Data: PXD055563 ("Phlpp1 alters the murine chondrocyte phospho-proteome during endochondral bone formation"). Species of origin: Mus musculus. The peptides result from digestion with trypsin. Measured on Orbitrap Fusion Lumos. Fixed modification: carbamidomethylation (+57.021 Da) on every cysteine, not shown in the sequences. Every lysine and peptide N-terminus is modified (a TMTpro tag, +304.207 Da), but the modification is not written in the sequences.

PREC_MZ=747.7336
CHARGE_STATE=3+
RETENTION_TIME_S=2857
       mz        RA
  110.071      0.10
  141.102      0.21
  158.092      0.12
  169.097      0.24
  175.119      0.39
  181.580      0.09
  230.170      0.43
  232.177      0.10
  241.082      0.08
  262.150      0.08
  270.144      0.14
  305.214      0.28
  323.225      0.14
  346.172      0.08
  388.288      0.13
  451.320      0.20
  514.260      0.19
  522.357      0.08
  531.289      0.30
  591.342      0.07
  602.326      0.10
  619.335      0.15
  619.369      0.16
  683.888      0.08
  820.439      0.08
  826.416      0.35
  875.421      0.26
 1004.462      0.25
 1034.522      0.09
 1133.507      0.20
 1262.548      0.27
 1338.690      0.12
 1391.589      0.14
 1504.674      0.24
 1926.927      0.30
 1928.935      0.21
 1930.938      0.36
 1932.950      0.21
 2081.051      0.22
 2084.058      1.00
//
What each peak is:
158.092 y1-NH3
175.119 y1
262.150 y2
270.144 internal-PAT
305.214 cleaved tag
346.172 y3-NH3
514.260 y5-NH3
531.289 y5
602.326 y6
619.369 b5^2
683.888 b6^2
820.439 b9^2
875.421 y9
1004.462 y10
1133.507 y11
1262.548 y12
1391.589 y13
1504.674 y14
Leading candidate: KLEEEEEGSAPATSR - 0.99
Elemental formula: C82[13C]14H159N21[15N]4O35; Monoisotopic mass: 2240.1782 Da; Share of listed intensity explained: 41%; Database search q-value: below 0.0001; Source protein: Targeting protein for Xklp2 (Tpx2, A2APB8); Taxon: Mus musculus; Residues the ladder does not order: E7-S9, P11-T13